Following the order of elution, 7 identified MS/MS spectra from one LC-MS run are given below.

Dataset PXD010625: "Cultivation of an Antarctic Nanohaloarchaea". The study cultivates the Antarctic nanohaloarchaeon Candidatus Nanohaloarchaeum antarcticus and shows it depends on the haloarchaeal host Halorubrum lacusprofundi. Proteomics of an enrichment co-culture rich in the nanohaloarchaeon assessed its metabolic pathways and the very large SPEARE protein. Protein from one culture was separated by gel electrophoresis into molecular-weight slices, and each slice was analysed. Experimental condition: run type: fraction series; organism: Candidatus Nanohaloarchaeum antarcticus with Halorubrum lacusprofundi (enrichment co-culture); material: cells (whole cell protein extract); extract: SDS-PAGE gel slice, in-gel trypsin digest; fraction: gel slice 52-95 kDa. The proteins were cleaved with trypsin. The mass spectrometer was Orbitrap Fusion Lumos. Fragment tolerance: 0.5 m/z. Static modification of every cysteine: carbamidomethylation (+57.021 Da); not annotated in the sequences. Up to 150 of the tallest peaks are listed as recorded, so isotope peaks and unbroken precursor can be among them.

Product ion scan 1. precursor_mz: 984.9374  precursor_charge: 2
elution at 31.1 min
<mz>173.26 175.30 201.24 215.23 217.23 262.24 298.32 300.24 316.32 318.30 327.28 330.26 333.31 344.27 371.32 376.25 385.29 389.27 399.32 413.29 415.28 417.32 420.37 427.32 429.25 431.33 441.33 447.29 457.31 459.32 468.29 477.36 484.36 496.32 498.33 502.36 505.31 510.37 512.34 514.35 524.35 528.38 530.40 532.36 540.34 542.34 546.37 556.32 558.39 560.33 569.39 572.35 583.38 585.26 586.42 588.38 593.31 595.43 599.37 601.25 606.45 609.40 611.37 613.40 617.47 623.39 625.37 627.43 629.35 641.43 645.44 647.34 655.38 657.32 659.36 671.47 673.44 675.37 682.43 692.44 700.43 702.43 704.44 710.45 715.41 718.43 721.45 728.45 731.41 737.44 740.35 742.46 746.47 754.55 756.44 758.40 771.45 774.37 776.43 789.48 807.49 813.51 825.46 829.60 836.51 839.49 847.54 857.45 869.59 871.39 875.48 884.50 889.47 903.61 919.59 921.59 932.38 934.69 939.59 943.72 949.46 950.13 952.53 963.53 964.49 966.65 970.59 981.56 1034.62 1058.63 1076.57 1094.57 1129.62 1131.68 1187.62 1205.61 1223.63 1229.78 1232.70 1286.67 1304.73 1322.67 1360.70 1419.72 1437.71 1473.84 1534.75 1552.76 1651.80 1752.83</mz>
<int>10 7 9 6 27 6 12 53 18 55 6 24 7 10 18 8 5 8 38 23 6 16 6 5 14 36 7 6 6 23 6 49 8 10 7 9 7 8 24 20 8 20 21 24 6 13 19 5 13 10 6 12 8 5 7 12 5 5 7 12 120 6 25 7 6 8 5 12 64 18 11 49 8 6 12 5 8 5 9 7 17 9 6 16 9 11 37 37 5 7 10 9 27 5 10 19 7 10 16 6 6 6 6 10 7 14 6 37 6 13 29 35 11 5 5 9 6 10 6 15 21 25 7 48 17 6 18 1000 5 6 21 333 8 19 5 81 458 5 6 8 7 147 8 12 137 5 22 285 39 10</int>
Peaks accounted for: 477.36 y5, 606.45 y6, 721.45 y7, 884.50 y8, 981.56 y9, 1094.57 y10, 1223.63 y11, 1322.67 y12, 1437.71 y13, 1552.76 y14, 1651.80 y15, 217.23 b2, 318.30 b3, 532.36 b5, 647.34 b6, 746.47 b7, 875.48 b8, 459.32 y5-H2O, 963.53 y9-H2O, 1076.57 y10-H2O, 1205.61 y11-H2O, 1534.75 y14-H2O, 300.24 b3-H2O, 399.32 b4-H2O, 514.35 b5-H2O, 629.35 b6-H2O, 728.45 b7-H2O, 857.45 b8-H2O
Best match: TDTVDDVELPYDEGSASR
ID confidence: firm
Matched intensity: 73%
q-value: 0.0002

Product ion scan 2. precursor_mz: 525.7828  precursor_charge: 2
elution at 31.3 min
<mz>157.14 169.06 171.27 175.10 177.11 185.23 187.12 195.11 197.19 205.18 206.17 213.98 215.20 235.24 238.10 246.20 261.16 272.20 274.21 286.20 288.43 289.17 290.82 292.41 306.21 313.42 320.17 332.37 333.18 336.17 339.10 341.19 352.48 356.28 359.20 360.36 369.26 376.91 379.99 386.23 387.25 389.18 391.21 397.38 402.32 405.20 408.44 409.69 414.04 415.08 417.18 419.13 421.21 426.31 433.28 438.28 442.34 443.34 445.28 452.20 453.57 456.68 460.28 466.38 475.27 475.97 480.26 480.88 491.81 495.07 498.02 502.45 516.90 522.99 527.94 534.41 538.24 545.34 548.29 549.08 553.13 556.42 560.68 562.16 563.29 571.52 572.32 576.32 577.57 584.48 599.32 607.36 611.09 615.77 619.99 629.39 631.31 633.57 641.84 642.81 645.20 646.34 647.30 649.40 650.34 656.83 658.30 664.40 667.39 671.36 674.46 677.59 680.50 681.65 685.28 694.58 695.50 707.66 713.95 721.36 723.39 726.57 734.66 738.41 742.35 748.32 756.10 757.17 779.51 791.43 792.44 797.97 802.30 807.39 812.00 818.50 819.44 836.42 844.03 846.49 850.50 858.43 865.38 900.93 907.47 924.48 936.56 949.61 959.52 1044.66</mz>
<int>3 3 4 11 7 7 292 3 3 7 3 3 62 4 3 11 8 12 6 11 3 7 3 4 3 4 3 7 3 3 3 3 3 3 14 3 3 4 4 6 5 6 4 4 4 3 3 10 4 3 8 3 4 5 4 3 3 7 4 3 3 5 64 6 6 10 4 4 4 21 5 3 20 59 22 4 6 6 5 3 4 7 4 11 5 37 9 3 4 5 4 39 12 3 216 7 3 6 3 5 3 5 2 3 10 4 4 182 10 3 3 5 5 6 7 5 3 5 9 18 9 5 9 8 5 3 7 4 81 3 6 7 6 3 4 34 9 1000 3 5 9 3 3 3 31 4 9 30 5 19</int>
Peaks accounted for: 460.28 y4, 607.36 y5, 664.40 y6, 779.51 y7, 836.42 y8, 949.61 y9, 215.20 b2, 818.50 y8-H2O, 187.12 a2, 516.90 parent-H2O++, 819.44 y8-H2O isotope
Best match: TLGDGFTIAR
ID confidence: firm
Matched intensity: 62%
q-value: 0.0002

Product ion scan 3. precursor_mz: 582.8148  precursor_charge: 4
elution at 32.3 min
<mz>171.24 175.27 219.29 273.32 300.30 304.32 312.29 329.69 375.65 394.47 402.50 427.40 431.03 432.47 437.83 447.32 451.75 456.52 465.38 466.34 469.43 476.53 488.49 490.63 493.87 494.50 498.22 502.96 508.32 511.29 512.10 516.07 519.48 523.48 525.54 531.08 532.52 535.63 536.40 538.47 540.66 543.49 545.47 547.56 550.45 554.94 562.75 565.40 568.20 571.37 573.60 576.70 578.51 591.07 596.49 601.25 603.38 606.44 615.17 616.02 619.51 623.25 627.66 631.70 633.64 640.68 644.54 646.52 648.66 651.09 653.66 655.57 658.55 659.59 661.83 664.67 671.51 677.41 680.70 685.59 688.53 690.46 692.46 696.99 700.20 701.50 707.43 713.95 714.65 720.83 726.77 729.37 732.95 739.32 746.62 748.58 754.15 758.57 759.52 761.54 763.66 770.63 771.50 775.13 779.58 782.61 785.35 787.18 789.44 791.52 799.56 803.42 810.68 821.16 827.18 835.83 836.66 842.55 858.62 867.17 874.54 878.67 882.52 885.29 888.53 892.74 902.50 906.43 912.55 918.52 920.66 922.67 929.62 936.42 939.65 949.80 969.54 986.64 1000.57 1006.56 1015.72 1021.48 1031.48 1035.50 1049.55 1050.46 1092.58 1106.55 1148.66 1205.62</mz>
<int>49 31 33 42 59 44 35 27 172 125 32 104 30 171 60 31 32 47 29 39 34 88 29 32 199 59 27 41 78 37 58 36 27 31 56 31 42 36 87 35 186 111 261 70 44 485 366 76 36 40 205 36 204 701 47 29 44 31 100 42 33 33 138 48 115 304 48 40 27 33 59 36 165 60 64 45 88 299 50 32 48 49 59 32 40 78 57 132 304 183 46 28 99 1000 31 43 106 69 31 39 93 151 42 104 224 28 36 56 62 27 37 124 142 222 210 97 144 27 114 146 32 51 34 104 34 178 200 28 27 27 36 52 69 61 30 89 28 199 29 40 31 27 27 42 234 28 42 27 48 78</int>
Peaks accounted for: 175.27 y1, 304.32 y2, 432.47 y3, 545.47 y4, 658.55 y5, 858.62 y7, 929.62 y8, 986.64 y9, 493.87 y9++, 562.75 y10++, 375.65 y10+++, 591.07 y11++, 394.47 y11+++, 640.68 y12++, 427.40 y12+++, 713.95 y13++, 476.53 y13+++, 763.66 y14++, 821.16 y15++, 885.29 y16++, 949.80 y17++, 677.41 y18+++, 739.32 y20+++, 171.24 b2, 300.30 b3, 803.42 b7, 902.50 b8, 1049.55 b9, 1148.66 b10, 1205.62 b11, 779.58 b15++, 892.74 b17++, 770.63 b15-H2O++, 827.18 b16-H2O++, 578.51 parent-H2O++++, 659.59 y5 isotope, 1050.46 b9 isotope
Best match: LGEMEKDVFVGHGASLLLKER
ID confidence: firm
Matched intensity: 51%
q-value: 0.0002

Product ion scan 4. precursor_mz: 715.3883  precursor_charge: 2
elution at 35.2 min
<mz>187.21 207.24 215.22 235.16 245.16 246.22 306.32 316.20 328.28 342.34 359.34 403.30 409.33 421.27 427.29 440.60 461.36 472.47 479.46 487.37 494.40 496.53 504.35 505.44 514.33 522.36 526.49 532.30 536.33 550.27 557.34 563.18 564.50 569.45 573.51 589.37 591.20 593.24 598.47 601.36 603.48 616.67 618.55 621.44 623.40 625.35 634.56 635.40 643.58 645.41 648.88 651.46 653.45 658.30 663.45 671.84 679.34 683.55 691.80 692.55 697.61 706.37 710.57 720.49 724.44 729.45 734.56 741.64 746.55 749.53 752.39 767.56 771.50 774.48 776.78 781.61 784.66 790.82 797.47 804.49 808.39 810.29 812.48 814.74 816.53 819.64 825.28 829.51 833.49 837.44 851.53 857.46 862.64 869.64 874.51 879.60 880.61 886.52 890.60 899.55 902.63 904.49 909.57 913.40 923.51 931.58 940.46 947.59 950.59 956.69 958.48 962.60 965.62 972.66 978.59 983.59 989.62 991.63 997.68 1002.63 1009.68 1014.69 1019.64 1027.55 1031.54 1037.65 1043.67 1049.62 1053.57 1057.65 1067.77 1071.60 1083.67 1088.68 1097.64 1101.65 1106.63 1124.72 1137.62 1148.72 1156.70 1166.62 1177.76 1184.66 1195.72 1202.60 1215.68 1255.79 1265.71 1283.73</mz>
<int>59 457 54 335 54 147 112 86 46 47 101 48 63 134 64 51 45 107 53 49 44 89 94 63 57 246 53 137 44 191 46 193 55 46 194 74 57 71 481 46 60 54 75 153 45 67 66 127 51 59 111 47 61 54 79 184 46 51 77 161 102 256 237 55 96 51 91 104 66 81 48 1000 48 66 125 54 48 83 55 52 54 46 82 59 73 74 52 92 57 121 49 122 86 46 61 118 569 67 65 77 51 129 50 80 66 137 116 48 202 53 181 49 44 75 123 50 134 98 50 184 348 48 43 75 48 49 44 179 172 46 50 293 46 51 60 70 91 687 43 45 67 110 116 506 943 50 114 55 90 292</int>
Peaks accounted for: 246.22 y2, 359.34 y3, 472.47 y4, 573.51 y5, 710.57 y6, 767.56 y7, 880.61 y8, 1009.68 y9, 1124.72 y10, 1195.72 y11, 598.47 y11++, 235.16 b2, 306.32 b3, 421.27 b4, 550.27 b5, 663.45 b6, 720.49 b7, 857.46 b8, 958.48 b9, 1071.60 b10, 1184.66 b11, 1283.73 b12, 342.34 y3-NH3, 692.55 y6-H2O, 749.53 y7-H2O, 862.64 y8-H2O, 991.63 y9-H2O, 1106.63 y10-H2O, 1177.76 y11-H2O, 403.30 b4-H2O, 532.30 b5-H2O, 645.41 b6-H2O, 940.46 b9-H2O, 1053.57 b10-H2O, 1166.62 b11-H2O, 1265.71 b12-H2O, 207.24 a2, 522.36 a5, 635.40 a6, 1156.70 a11, 706.37 parent-H2O++
Best match: SFADEIGHTLLVK
ID confidence: firm
Matched intensity: 55%
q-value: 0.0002

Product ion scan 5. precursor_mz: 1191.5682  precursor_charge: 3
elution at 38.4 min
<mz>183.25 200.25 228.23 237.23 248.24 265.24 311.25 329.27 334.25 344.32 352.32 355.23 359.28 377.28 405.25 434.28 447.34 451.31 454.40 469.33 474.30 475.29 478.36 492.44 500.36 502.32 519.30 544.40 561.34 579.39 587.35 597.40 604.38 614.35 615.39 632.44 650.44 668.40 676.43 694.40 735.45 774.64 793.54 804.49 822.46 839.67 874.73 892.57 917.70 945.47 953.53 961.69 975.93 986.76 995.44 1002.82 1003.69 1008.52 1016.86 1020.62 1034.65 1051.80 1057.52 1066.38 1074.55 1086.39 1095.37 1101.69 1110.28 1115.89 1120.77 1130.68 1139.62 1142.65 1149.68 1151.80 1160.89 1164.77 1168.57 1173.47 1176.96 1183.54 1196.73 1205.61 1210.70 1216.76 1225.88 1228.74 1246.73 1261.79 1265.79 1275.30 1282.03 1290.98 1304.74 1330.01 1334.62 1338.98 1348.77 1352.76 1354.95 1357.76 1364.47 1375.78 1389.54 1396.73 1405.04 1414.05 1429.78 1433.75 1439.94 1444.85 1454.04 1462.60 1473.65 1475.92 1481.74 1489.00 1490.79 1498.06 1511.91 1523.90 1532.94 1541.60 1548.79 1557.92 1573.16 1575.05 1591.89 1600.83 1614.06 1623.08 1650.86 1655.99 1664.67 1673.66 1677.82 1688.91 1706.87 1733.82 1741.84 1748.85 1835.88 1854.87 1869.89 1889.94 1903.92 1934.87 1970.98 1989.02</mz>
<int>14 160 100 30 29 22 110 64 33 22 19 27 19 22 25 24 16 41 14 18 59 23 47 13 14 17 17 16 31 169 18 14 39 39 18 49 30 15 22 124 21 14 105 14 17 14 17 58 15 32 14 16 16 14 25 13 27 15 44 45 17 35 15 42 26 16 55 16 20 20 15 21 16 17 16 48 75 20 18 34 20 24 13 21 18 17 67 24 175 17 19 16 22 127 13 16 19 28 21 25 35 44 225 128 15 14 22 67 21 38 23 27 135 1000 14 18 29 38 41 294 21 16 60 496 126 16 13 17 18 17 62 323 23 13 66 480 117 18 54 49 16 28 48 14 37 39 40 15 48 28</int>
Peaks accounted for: 248.24 y2, 377.28 y3, 478.36 y4, 694.40 y6, 793.54 y7, 892.57 y8, 1020.62 y9, 1246.73 y11, 1375.78 y12, 1490.79 y13, 1733.82 y16, 1889.94 y17, 945.47 y17++, 1989.02 y18, 1051.80 y19++, 1095.37 y20++, 1160.89 y21++, 1290.98 y23++, 1364.47 y24++, 1462.60 y26++, 1541.60 y28++, 1623.08 y29++, 1673.66 y30++, 228.23 b2, 329.27 b3, 650.44 b6, 676.43 y6-H2O, 1228.74 y11-H2O, 1357.76 y12-H2O, 1970.98 y18-H2O, 1454.04 y26-NH3++, 311.25 b3-H2O, 474.30 b4-H2O, 632.44 b6-H2O, 200.25 a2, 579.39 y5 or b5, 1498.06 y27++ or b27++
Best match: NITYSAPVFMEMSIVRGGEDEPEQVVDTTETK
ID confidence: firm
Matched intensity: 64%
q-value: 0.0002

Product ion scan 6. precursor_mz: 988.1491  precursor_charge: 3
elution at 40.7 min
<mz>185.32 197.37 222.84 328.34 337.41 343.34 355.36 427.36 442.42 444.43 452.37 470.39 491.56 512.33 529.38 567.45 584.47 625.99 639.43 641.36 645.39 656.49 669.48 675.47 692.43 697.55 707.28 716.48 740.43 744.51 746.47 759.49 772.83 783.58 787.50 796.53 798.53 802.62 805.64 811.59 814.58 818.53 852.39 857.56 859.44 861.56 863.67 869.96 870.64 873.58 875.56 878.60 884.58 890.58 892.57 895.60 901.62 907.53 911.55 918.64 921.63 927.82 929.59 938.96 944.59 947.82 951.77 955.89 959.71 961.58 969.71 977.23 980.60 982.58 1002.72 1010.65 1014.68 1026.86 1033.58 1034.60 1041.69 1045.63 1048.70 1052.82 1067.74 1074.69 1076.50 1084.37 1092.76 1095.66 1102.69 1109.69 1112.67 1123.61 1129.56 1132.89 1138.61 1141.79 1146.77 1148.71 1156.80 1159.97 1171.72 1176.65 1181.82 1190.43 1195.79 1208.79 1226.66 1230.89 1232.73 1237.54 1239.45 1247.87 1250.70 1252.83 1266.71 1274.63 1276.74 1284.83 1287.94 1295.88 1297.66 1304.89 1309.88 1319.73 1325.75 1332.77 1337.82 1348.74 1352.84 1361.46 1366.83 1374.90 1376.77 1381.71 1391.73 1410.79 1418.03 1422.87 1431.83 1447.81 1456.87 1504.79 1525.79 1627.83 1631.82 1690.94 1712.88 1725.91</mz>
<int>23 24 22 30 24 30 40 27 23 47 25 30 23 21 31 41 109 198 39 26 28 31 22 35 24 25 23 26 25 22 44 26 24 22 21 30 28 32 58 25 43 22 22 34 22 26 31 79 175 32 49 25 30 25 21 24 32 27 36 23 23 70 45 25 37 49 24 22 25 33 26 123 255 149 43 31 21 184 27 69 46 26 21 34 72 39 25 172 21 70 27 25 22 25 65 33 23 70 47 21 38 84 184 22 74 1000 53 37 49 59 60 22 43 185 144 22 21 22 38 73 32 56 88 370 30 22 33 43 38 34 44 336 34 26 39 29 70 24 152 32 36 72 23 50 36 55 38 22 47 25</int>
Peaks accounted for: 444.43 y3, 656.49 y5, 890.58 y7, 961.58 y8, 1250.70 y11, 625.99 y11++, 977.23 y17++, 1026.86 y18++, 1084.37 y19++, 1190.43 y21++, 1247.87 y22++, 1304.89 y23++, 1361.46 y24++, 1418.03 y25++, 355.36 b3, 584.47 b5, 911.55 b8, 1010.65 b9, 1109.69 b10, 1712.88 b15
Best match: KLINDPDDVVDEMLDGMTAAYPDRLR
ID confidence: firm
Matched intensity: 39%
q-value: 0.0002

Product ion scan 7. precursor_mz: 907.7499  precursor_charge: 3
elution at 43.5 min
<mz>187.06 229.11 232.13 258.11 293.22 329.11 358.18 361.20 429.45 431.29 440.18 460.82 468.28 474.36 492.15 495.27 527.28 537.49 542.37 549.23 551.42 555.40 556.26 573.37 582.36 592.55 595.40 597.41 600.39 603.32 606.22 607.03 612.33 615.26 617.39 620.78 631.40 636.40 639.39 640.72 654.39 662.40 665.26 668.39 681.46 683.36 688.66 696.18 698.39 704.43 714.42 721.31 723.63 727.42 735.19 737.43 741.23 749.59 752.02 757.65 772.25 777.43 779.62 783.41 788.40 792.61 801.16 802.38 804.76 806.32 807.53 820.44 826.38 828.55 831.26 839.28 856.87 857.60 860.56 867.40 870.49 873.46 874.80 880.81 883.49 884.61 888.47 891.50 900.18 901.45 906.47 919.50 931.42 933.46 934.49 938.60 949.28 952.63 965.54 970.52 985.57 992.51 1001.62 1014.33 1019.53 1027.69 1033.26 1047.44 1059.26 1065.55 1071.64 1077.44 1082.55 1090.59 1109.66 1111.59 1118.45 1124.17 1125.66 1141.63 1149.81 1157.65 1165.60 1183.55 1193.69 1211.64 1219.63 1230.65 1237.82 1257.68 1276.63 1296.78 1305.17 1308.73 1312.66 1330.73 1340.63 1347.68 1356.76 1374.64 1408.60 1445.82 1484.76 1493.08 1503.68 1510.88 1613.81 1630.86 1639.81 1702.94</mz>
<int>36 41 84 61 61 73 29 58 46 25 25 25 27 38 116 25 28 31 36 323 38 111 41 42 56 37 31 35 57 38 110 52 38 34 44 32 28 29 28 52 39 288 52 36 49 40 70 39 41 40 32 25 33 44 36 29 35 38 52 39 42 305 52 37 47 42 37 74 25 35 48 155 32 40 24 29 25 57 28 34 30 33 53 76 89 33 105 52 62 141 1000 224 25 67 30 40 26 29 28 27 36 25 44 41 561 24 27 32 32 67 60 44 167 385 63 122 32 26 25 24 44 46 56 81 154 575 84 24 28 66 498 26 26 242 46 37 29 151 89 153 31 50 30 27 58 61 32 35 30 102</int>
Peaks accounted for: 232.13 y2, 361.20 y3, 492.15 y4, 549.23 y5, 662.40 y6, 777.43 y7, 1019.53 y9, 1090.59 y10, 1219.63 y11, 1276.63 y12, 1347.68 y13, 1510.88 y14, 1639.81 y15, 600.39 b7, 919.50 b10, 1082.55 b11, 1211.64 b12, 1374.64 b13, 1445.82 b14, 752.02 b15++, 1702.94 b17, 888.47 y8-H2O, 582.36 b7-H2O, 802.38 b9-H2O, 1193.69 b12-H2O, 1484.76 b15-H2O, 1613.81 b16-H2O, 807.53 b16-H2O++, 891.50 a10, 820.44 b9 or y15++
Best match: LGTDGGVGYVYEYAGEAIEDLGMEGR
ID confidence: firm
Matched intensity: 45%
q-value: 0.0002